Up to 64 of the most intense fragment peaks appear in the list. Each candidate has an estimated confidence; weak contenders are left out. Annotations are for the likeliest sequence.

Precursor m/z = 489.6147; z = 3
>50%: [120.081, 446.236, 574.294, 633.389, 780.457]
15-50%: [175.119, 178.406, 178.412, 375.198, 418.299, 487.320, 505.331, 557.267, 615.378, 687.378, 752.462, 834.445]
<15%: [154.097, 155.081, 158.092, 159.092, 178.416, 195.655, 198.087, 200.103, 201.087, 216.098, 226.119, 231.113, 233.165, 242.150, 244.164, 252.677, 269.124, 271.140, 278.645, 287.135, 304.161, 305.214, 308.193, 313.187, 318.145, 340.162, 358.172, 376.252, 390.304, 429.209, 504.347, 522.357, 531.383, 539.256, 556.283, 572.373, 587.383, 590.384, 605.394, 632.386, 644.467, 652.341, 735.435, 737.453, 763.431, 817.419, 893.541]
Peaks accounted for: 633.389 b3, 120.081 imm. F, 574.294 y5, 446.236 y4, 780.457 b4, 418.299 b1, 687.378 y6, 175.119 y1, 557.267 y5-NH3, 505.331 b2, 487.320 b2-H2O, 375.198 y3, 834.445 y7, 615.378 b3-H2O, 752.462 a4, 556.283 y5-H2O, 605.394 a3, 278.645 y5-H2O 2+, 390.304 a1, 305.214 whole tag, 287.135 y2-NH3, 763.431 b4-NH3, 358.172 y3-NH3, 242.150 LQ internal, 304.161 y2, 158.092 y1-NH3, 893.541 b5, 201.087 AE internal, 429.209 y4-NH3, 198.087 SQ-H2O internal, 200.103 QA internal, 271.140 QAA internal, 817.419 y7-NH3, 313.187 LQA internal, 216.098 SQ internal
Best candidate: [TMTpro]-ISQFLQAAER - 0.99
Calculated monoisotopic mass: 1465.8214 Da; Matched intensity: 82%; Backbone bonds with an ion: 9 of 9; From protein: Transgelin-2 (TAGLN2, P37802); Measured neutral mass: 1465.822 Da; Termini: one end was not made by the enzyme

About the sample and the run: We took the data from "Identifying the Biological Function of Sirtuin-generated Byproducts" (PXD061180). The sample was sourced from Homo sapiens. Recorded for this sample: strain: HCT116; material: cell lysate; extract: soluble fraction after 48-58 °C heat gradient; multiplexed treatments: water control, O-acetyl-ADP-ribose, ADP-ribose, nicotinamide, NAD, AMP (1 mM each). Proteolysis was carried out with trypsin. How were the spectra acquired? On Orbitrap Fusion Lumos, using HCD.